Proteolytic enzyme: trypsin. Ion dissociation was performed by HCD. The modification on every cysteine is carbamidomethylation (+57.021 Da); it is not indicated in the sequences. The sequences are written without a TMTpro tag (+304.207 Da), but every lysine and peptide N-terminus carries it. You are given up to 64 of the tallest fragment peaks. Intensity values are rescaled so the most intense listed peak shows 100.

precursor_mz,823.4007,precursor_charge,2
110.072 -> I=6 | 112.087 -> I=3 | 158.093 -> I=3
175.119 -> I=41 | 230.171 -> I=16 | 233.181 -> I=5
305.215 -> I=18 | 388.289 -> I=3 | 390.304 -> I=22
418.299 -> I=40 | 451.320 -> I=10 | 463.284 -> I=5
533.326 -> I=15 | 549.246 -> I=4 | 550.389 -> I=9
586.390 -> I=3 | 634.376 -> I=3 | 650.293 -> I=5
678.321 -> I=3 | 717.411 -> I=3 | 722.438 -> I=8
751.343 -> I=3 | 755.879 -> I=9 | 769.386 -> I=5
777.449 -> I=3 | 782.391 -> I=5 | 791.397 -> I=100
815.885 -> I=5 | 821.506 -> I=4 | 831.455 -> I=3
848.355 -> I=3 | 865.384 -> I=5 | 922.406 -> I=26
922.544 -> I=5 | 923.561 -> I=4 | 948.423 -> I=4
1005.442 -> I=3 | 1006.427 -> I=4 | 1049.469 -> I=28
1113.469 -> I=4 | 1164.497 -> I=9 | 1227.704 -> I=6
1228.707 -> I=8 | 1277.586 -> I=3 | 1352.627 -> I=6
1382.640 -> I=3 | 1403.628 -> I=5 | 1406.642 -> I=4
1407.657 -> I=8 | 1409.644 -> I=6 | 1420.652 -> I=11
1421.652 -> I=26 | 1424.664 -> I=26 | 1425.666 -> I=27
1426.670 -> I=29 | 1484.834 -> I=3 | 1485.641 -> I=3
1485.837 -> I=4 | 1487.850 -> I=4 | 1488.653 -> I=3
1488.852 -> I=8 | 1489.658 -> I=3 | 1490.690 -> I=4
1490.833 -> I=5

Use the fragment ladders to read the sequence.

The precursor has m/z 823.4007 and charge 2+, which gives a neutral mass of 1644.787 Da.

y ladder (C-terminus first), start = water + proton (19.018):
y1 175.119: +156.101 = R
y(n) 549.246: +374.127 = a gap, left open
y(n) 650.293: +101.047 = T
y(n) 751.343: +101.050 = T
y(n) 865.384: +114.041 = N
y(n) 1113.469: +248.085 = a gap consistent with M(+15.99) + T
Spacing between the final y ion and MH+: 532.33 = a gap consistent with D + L/I, or E + V, after taking off the terminal +304.21

b series read N-terminus first; origin at a proton (1.007):
b1 418.299: +417.292 = L/I with the terminal +304.21
b2 533.326: +115.027 = D
b3 634.376: +101.050 = T

Between the cleavages of b 634.376 and y 865.384, by the precursor mass: 147.04 = M(+15.99)

Reading, N- to C-terminus: LDTM(ox)NTT[gap 374.127]R (unresolved stretches are given as masses). Mass does not tell L from I, so L stands for either.

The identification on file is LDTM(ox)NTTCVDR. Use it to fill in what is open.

- C(cam)VD: calculated 374.126, observed 374.127
The peptide's calculated mass is 1644.777 Da.

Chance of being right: 99%
Labelled peaks: parent-CH4SO^2 at 791.40 | y1 at 175.12 | b1 at 418.30 | y9-CH4SO at 1049.47 | a1 at 390.30 | intact tag at 305.22 | b2 at 533.33 | y10-CH4SO at 1164.50 | y7 at 865.38 | y5 at 650.29 | y8-CH4SO at 948.42 | y9 at 1113.47 | y4 at 549.25 | b3 at 634.38 | immonium R-NH3 at 112.09 | y7-NH3 at 848.36 | b5-CH4SO at 831.46 | y1-NH3 at 158.09 | b4-CH4SO at 717.41 | y6 at 751.34